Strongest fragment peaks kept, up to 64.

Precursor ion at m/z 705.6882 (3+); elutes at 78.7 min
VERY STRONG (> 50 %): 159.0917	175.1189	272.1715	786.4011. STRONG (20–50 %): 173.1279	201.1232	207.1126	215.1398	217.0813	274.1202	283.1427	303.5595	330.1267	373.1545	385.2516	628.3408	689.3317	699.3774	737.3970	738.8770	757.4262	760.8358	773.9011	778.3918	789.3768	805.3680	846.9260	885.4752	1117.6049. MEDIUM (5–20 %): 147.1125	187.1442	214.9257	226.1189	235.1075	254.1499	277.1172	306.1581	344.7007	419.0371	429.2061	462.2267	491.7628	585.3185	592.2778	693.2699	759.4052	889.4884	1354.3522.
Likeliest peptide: SIYFQPPSFYVSAQDLPR - 99%
Modified residues: none
Chemical formula: C100H143N23O28
Monoisotopic mass: 2114.0473 Da
Mass error: -2.1 ppm
Explained intensity: 28%
Cleavages seen: 8 of 17
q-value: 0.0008
Protein: Apoptosis-inducing factor 1, mitochondrial (AIFM1, A0AAA9SP56)
Neutral mass: 2114.043 Da
Fragment matches: 173.1279 is a_2, 175.1189 is y_1, 201.1232 is b_2, 272.1715 is y_2, 306.1581 is y_5-NH3^2, 385.2516 is y_3, 592.2778 is PPSFY internal, 628.3408 is y_5, 699.3774 is y_6, 738.8770 is y_13^2, 885.4752 is y_8

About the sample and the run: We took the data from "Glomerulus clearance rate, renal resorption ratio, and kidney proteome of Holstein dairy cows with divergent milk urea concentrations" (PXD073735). Species: Bos taurus. Recorded for this sample: strain: German Holstein; material: kidney cortex and medulla; medium: total mixed ration, 15% crude protein. Enzymatic digestion was performed using trypsin. Mass spectrometer: Q Exactive HF.